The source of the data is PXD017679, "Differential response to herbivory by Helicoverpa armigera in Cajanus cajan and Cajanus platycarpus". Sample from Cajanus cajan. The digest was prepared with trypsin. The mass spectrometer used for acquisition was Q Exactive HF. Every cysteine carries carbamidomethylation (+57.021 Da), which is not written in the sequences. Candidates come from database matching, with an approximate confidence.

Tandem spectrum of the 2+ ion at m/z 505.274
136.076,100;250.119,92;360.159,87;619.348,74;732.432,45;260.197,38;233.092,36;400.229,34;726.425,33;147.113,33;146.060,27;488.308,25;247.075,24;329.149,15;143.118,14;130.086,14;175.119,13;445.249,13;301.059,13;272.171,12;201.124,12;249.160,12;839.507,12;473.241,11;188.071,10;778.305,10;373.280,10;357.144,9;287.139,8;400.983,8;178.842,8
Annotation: 147.11 y1, 260.20 y2, 373.28 y3, 488.31 y4, 619.35 y5, 732.43 y6, 130.09 y1-NH3, 250.12 a2, 247.08 MD internal, 360.16 IMD internal, 473.24 IMDI internal, 136.08 imm Y
Proposed sequence: NYIMDILK (confidence 0.99)
Calculated mass: 1008.5314 Da
Protein match: Allene oxide synthase, chloroplastic (KK1_034946, A0A151RMB3)
Taxon: Cajanus cajan
Order not fixed by the main ion series: N1-Y2